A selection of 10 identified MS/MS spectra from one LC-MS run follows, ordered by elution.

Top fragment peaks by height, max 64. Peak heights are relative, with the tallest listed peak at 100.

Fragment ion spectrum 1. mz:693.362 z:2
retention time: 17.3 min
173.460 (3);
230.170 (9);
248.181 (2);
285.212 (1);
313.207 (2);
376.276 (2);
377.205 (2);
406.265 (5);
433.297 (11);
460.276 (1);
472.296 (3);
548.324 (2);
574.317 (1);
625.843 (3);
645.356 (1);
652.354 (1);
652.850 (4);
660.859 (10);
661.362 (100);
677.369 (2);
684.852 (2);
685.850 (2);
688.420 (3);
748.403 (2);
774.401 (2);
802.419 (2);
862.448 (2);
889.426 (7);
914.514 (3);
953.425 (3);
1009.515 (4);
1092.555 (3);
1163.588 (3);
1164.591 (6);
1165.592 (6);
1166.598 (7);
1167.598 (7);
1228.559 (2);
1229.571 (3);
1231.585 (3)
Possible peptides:
1. (+229.16)-M(+15.99)FNAEN(+0.98)GK(+229.16) (prob. 90%)
Modifications: a TMT 6/10/11-plex tag on the N-terminus, oxidation on M1, deamidation on N6 and a TMT 6/10/11-plex tag on K8
Marked peaks: precursor-64(2+) (661.362) | y2 (433.297) | whole tag (230.170) | b6-64 (889.426) | y7 (1009.515) | b6 (953.425) | y3 (548.324) | y6 (862.448) | y1 (376.276) | b1 (377.205) | y5 (748.403) | y4 (677.369) | precursor-17(2+) (684.852) | b5-64 (774.401) | b3-64 (574.317) | b2-64 (460.276) | b4-64 (645.356)

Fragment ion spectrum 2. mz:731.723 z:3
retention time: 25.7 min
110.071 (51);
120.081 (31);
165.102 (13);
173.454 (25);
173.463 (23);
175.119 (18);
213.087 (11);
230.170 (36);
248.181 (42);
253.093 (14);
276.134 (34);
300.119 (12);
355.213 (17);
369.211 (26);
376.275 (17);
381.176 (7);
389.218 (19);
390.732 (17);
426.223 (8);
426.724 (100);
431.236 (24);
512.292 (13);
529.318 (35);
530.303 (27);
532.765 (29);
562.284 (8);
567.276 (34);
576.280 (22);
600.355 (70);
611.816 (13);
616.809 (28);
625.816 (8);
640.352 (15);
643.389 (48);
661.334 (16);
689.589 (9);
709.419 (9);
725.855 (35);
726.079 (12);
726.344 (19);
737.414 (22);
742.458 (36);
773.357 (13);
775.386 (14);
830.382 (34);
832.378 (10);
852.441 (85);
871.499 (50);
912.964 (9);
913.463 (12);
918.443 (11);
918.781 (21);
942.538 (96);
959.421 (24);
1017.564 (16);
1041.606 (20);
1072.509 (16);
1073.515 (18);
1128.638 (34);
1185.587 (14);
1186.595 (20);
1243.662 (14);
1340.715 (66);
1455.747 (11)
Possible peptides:
1. (+229.16)-VAEAHDPDSVAEVLVGQAR via the M+1 peak (prob. 99%)
Modifications: a TMT 6/10/11-plex tag on the N-terminus
Marked peaks: b6(2+) (426.724) | y9 (942.538) | b6 (852.441) | b4 (600.355) | y13 (1340.715) | imm. H (110.071) | y8 (871.499) | y6 (643.389) | y7 (742.458) | whole tag (230.170) | b3 (529.318) | b12(2+) (725.855) | y11 (1128.638) | b9-18(2+) (567.276) | b8(2+) (532.765) | b10-18(2+) (616.809) | y5 (530.303) | b5(2+) (369.211) | y4 (431.236) | b5 (737.414) | b9(2+) (576.280) | y10 (1041.606) | y1 (175.119) | b11(2+) (661.334) | y12 (1243.662) | internal HD (253.093) | b13(2+) (775.386) | internal PDS (300.119) | internal DP (213.087) | y14 (1455.747) | a5 (709.419) | b10(2+) (625.816)

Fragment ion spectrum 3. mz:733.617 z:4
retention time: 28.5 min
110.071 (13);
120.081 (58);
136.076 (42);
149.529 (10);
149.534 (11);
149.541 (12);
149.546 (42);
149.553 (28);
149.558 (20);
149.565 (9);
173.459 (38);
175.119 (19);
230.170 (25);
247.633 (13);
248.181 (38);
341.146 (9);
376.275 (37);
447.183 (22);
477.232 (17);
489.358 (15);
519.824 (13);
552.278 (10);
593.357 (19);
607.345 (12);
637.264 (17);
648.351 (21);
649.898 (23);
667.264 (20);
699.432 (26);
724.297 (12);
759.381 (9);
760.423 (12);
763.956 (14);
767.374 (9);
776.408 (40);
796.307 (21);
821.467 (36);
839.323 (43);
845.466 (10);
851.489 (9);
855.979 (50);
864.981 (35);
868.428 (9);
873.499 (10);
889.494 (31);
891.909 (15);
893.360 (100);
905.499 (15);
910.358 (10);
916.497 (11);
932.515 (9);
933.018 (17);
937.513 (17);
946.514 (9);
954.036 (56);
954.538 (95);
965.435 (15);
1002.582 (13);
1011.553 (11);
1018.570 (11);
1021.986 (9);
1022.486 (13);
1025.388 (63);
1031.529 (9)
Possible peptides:
1. (+229.16)-SC(+57.02)C(+57.02)SDADPSTK(+229.16)DFLLQQTMLR (prob. 99%)
Modifications: a TMT 6/10/11-plex tag on the N-terminus, carbamidomethylation on C2, carbamidomethylation on C3 and a TMT 6/10/11-plex tag on K11
Marked peaks: y14(2+) iso1 (954.538) | b7 (1025.388) | imm. F (120.081) | y14(2+) (954.036) | b5 (839.323) | y6 (776.408) | y7 (889.494) | whole tag (230.170) | y5 (648.351) | y1 (175.119) | b2 (477.232) | b3 (637.264) | b13(2+) (965.435) | b12(2+) (891.909) | y13(2+) (905.499) | y8 (1002.582) | b14(2+) iso1 (1022.486) | b4 (724.297) | y15(2+) (1011.553) | b6 (910.358) | y6-17 (759.381) | b14(2+) (1021.986)

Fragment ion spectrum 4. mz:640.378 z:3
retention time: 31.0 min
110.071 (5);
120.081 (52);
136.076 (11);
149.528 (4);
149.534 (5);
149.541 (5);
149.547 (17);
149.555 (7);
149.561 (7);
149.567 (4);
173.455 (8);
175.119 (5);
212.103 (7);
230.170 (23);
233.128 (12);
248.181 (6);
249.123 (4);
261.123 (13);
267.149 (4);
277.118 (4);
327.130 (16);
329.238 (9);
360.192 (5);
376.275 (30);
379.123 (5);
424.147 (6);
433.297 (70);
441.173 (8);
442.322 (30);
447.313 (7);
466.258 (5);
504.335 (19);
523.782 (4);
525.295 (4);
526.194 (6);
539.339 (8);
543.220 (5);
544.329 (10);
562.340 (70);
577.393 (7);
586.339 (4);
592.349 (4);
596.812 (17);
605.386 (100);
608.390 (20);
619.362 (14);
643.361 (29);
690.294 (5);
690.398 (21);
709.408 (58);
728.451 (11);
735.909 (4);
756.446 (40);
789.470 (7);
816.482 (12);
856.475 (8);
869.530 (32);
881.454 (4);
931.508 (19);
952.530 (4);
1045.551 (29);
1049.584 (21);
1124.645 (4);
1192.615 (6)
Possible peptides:
1. (+229.16)-LGENIIPYVADGAK(+229.16) via the M+1 peak (prob. 99%)
Modifications: a TMT 6/10/11-plex tag on the N-terminus and a TMT 6/10/11-plex tag on K14
Marked peaks: b5 (756.446) | b6 (869.530) | y1 (376.275) | b4 (643.361) | whole tag (230.170) | y8 (1049.584) | y5 (690.398) | y3 (504.335) | y4 (619.362) | imm. Y (136.076) | a5 (728.451) | y6 (789.470) | y2 (447.313) | internal PYV (360.192) | y7 (952.530) | y8(2+) (525.295)

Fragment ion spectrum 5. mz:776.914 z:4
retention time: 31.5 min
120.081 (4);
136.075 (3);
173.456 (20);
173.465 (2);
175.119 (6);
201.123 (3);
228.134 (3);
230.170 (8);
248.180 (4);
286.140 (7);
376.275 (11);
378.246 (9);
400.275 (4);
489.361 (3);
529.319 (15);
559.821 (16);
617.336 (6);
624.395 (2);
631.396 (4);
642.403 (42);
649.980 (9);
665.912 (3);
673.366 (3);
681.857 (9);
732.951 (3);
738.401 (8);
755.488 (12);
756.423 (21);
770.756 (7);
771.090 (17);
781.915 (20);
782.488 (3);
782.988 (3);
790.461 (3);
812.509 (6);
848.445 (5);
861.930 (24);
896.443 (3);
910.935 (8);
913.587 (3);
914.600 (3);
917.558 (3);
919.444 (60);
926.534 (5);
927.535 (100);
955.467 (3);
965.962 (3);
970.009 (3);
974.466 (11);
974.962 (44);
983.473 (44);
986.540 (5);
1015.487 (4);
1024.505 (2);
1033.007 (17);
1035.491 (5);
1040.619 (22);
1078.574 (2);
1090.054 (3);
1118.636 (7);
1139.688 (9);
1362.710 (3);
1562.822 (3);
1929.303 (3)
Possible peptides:
1. (+229.16)-AVELLGDIVQN(+0.98)C(+57.02)SLEDSQIEK(+229.16)ER (prob. 98%)
Modifications: a TMT 6/10/11-plex tag on the N-terminus, deamidation on N11, carbamidomethylation on C12 and a TMT 6/10/11-plex tag on K21
Marked peaks: b7 (927.535) | y13(2+) (919.444) | y14(2+) (983.473) | y14-17(2+) (974.962) | b4 (642.403) | y12(2+) (861.930) | b8 (1040.619) | y11(2+) (781.915) | y15(2+) (1033.007) | y7(2+) (559.821) | b3 (529.319) | b5 (755.488) | y14-18(2+) (974.466) | y9(2+) (681.857) | b9 (1139.688) | y13-17(2+) (910.935) | whole tag (230.170) | y10(2+) (738.401) | y7 (1118.636) | internal LGD (286.140) | y8(2+) (617.336) | y1 (175.119) | b6 (812.509) | b2 (400.275) | internal SL (201.123) | internal VQ (228.134) | y9 (1362.710) | y11 (1562.822) | y4 (790.461) | b4-18 (624.395)

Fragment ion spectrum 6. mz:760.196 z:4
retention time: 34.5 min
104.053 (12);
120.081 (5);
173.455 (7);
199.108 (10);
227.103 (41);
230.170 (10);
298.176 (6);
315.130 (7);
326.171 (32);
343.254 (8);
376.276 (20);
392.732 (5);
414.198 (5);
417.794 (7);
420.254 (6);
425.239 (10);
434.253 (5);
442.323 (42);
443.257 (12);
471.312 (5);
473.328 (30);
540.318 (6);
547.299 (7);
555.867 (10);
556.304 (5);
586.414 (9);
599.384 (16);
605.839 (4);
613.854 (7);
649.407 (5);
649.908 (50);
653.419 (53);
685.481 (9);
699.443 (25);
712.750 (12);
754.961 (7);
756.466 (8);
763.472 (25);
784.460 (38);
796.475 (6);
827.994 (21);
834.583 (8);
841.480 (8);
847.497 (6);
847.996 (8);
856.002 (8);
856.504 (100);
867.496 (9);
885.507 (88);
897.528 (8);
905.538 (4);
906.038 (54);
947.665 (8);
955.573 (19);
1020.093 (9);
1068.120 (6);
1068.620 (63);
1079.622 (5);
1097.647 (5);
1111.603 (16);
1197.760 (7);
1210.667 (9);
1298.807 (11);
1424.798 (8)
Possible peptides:
1. (+229.16)-LVPNMTP(+15.99)EVVGEQVTSYLTK(+229.16)K(+229.16) via the M+1 peak (prob. 90%)
Modifications: a TMT 6/10/11-plex tag on the N-terminus, oxidation on P7, a TMT 6/10/11-plex tag on K20 and a TMT 6/10/11-plex tag on K21
Marked peaks: y11(2+) (856.504) | b6 (885.507) | y12(2+) (906.038) | b4 (653.419) | y7(2+) (649.908) | b2 (442.323) | b5 (784.460) | y8(2+) (699.443) | y9(2+) (763.472) | y10(2+) (827.994) | y1 (376.276) | y13(2+) (955.573) | y6(2+) (599.384) | imm. M (104.053) | y7 (1298.807) | whole tag (230.170) | y5(2+) (555.867) | b6-18 (867.496) | y14(2+) (1020.093) | y3 (834.583) | y12-17(2+) (897.528) | b1 (343.254) | y11-17(2+) (847.996) | a5 (756.466) | y4 (947.665) | y9-17(2+) (754.961) | y6 (1197.760) | y3(2+) (417.794) | internal GEQ (315.130) | y11-18(2+) (847.497) | internal VGEQ (414.198)

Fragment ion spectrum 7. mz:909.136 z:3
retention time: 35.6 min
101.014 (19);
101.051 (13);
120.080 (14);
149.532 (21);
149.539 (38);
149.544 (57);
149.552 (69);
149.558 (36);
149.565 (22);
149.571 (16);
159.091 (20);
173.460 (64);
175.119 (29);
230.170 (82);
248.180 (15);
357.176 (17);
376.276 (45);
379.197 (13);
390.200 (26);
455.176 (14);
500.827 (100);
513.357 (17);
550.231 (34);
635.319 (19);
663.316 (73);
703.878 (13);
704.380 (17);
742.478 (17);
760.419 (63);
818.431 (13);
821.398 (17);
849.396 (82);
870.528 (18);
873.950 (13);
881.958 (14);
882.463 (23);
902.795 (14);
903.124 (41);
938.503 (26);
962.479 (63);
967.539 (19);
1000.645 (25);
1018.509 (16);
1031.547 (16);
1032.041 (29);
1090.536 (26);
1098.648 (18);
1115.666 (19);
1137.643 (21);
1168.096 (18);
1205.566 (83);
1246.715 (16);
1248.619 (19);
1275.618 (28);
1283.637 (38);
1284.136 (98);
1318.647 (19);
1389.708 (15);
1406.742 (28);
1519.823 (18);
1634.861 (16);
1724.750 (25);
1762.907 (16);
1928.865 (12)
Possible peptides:
1. (+229.16)-C(+57.02)C(+57.02)LWIQDLC(+57.02)MDLQNLK(+229.16)R via the M+1 peak (prob. 99%)
Modifications: a TMT 6/10/11-plex tag on the N-terminus, carbamidomethylation on C1, carbamidomethylation on C2, carbamidomethylation on C9 and a TMT 6/10/11-plex tag on K16
Marked peaks: y6(2+) (500.827) | b7 (1205.566) | whole tag (230.170) | b4 (849.396) | b3 (663.316) | b5 (962.479) | y10(2+) (760.419) | precursor-17(3+) (903.124) | b2 (550.231) | y14(2+) iso1 (1032.041) | y1 (175.119) | y9 (1406.742) | y13(2+) (938.503) | b6 (1090.536) | b1 (390.200) | b11 (1724.750) | y6 (1000.645) | y12(2+) iso1 (882.463) | imm. W (159.091) | a3 (635.319) | b8 (1318.647) | y7 (1115.666) | y7-17 (1098.648) | y10 (1519.823) | y16(2+) (1168.096) | y5-17 (870.528) | internal IQD (357.176) | y4-17 (742.478) | y9(2+) iso1 (704.380) | a4 (821.398) | y14(2+) (1031.547) | y12 (1762.907) | y8 (1246.715) | y11 (1634.861) | y9-17 (1389.708) | y12(2+) (881.958) | precursor-18(3+) (902.795) | y9(2+) (703.878)

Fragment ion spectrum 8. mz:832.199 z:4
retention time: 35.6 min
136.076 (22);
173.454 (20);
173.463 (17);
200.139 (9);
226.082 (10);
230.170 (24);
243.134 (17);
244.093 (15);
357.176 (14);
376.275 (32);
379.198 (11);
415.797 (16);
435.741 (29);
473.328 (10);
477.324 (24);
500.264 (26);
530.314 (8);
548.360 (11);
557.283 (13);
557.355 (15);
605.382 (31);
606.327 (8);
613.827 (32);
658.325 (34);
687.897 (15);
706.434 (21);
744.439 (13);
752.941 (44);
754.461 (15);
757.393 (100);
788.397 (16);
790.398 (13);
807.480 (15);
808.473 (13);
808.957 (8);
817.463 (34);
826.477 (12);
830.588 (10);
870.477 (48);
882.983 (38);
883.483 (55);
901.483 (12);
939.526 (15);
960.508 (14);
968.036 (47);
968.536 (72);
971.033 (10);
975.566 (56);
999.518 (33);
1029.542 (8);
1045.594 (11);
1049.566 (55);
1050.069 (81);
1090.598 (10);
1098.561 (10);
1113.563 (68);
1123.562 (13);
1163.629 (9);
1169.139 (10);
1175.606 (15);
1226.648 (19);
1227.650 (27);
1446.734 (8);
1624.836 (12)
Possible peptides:
1. (+229.16)-SPDEVLENIYGLMEGK(+229.16)DPATTGATK(+229.16) via the M+2 peak (prob. 99%)
Modifications: a TMT 6/10/11-plex tag on the N-terminus, a TMT 6/10/11-plex tag on K16 and a TMT 6/10/11-plex tag on K25
Marked peaks: b5 (757.393) | y16(2+) iso1 (1050.069) | y15(2+) iso1 (968.536) | b8 (1113.563) | y8 (975.566) | y16(2+) (1049.566) | y13(2+) iso1 (883.483) | b6 (870.477) | y15(2+) (968.036) | y11(2+) (752.941) | y13(2+) (882.983) | y12(2+) (817.463) | b4 (658.325) | b7 (999.518) | y1 (376.275) | y4 (605.382) | y19(2+) (1227.650) | whole tag (230.170) | y2 (477.324) | imm. Y (136.076) | y5 (706.434) | b9 (1226.648) | internal LE (243.134) | internal EN (244.093) | y14(2+) (939.526) | y6 (807.480) | internal LEN (357.176) | y3 (548.360) | y9 (1090.598) | internal EN-18 (226.082) | b11 (1446.734) | internal GK(+229.16)D (530.314)

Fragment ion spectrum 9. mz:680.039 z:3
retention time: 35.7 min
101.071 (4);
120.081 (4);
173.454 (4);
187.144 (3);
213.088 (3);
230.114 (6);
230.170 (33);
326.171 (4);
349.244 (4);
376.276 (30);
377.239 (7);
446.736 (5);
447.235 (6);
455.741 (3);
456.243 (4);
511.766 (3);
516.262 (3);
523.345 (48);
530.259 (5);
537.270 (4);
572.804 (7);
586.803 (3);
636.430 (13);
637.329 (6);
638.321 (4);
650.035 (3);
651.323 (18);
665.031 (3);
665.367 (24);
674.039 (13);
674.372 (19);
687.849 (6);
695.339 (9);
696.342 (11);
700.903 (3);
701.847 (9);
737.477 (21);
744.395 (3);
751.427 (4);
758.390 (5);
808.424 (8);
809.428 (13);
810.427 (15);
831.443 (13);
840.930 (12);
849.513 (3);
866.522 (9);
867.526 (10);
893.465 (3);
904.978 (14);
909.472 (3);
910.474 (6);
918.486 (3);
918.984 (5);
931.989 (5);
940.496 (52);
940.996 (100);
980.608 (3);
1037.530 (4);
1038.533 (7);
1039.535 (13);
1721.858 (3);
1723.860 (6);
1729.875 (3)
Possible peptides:
1. (+229.16)-FC(+57.02)TGLTQIETLFK(+229.16) with a sodium ion in place of a proton (+21.982 Da) (unlocalised) (prob. 90%)
Marked peaks: y2 (523.345) | whole tag (230.170) | y1 (376.276) | y4 (737.477) | precursor-17(3+) (674.372) | y3 (636.430) | precursor-18(3+) (674.039) | y12(2+) (831.443) | b4 (695.339) | b5 (808.424) | b1 (377.239) | a1 (349.244) | b3 (638.321) | b7 (1037.530) | imm. F (120.081) | b2 (537.270) | y11(2+) (751.427) | imm. Q (101.071) | b6 (909.472) | y10(2+) (700.903)

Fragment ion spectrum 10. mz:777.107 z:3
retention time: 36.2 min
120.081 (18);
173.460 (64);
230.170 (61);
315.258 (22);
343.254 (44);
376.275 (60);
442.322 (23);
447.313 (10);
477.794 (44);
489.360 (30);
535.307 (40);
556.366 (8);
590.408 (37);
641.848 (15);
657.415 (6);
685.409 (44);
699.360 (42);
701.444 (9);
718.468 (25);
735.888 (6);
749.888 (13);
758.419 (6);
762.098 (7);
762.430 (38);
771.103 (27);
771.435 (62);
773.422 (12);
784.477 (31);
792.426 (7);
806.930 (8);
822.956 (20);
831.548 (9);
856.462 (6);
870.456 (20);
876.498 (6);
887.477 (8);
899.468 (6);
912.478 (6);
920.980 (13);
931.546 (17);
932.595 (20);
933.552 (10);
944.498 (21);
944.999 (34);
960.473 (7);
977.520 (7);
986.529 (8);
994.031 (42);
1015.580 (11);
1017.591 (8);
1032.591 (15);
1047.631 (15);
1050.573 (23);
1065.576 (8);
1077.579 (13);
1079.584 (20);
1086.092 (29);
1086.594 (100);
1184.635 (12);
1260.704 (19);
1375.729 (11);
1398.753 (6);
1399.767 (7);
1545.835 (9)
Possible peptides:
1. (+229.16)-LVNEVFTIDDTLQTLK(+229.16) with a sodium ion in place of a proton (+21.982 Da); the site is not settled (prob. 90%)
Marked peaks: precursor-17(3+) (771.435) | whole tag (230.170) | y1 (376.275) | b1 (343.254) | b4 (685.409) | y15(2+) (994.031) | y7(2+) (535.307) | y3 (590.408) | y14(2+) iso1 (944.999) | b5 (784.477) | y2 (489.360) | precursor-18(3+) (771.103) | y4 (718.468) | b2 (442.322) | a1 (315.258) | y14(2+) (944.498) | y12(2+) (822.956) | y6 (932.595) | b9 (1260.704) | imm. F (120.081) | b6 (931.546) | b7 (1032.591) | y8 (1184.635) | y11(2+) (773.422) | y5 (831.548) | y4-17 (701.444) | y11 (1545.835) | b3 (556.366) | y13(2+) (887.477) | y10 iso1 (1399.767) | y10 (1398.753) | a4 (657.415)

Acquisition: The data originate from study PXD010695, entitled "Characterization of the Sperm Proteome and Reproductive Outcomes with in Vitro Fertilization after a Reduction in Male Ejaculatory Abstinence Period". organism=Homo sapiens. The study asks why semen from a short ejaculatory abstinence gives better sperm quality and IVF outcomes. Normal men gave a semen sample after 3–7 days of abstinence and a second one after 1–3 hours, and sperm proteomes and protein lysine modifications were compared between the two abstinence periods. Recorded for this sample: material: sperm from semen; clinical group: normal. The enzyme used for digestion was trypsin. Instrument: Orbitrap Fusion (fragmentation by HCD).